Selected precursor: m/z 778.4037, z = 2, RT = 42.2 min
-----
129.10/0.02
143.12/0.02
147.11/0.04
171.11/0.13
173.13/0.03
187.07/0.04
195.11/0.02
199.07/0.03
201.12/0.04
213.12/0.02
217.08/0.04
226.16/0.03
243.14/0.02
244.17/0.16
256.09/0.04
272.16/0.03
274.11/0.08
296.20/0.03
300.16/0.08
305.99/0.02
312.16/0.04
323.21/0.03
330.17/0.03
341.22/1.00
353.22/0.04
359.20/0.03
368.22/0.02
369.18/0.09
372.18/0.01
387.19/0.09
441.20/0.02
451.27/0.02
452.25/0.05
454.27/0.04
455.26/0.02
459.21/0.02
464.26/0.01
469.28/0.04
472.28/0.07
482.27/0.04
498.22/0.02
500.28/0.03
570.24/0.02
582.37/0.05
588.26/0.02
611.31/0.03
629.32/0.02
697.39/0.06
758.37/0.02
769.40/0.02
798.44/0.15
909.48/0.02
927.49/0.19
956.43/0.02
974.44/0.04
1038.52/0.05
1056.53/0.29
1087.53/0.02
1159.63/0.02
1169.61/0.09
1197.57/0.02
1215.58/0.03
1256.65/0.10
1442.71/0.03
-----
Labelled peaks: 147.11 (y1), 244.17 (y2), 341.22 (y3), 469.28 (y4), 582.37 (y5), 697.39 (y6), 798.44 (y7), 927.49 (y8), 1056.53 (y9), 1169.61 (y10), 1256.65 (y11), 1442.71 (y13), 171.11 (b2), 300.16 (b3), 387.19 (b4), 500.28 (b5), 629.32 (b6), 758.37 (b7), 974.44 (b9), 1087.53 (b10), 1215.58 (b11), 129.10 (y1-H2O), 226.16 (y2-H2O), 323.21 (y3-H2O), 451.27 (y4-H2O), 452.25 (y4-NH3), 909.48 (y8-H2O), 1038.52 (y9-H2O), 369.18 (b4-H2O), 482.27 (b5-H2O), 611.31 (b6-H2O), 956.43 (b9-H2O), 1197.57 (b11-H2O), 143.12 (a2), 272.16 (a3), 359.20 (a4), 472.28 (a5), 769.40 (parent-H2O²⁺), 173.13 (internal SL-CO), 187.07 (internal GE), 195.11 (internal PP), 199.07 (internal ES-H2O), 201.12 (internal SL), 217.08 (internal ES), 243.14 (internal LE), 256.09 (internal GES-H2O), 274.11 (internal GES), 312.16 (internal ESL-H2O), 330.17 (internal ESL), 372.18 (internal LEE), 459.21 (internal ESLE)
Top candidate: LGESLEETDLQPPK, 99%
Modified residues: none | Chemical formula: C67H110N16O26 | Theoretical neutral mass: 1554.7777 Da | Precursor error: +9.7 ppm | Cleavages seen: 13 of 13 | Source protein: Sterile alpha motif domain-containing protein 15 (SAMD15, Q9P1V8) | Neutral mass: 1554.793 Da

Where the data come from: Organism(s): Homo sapiens. Enzyme used for proteolysis: trypsin. The peptide ions were fragmented by HCD.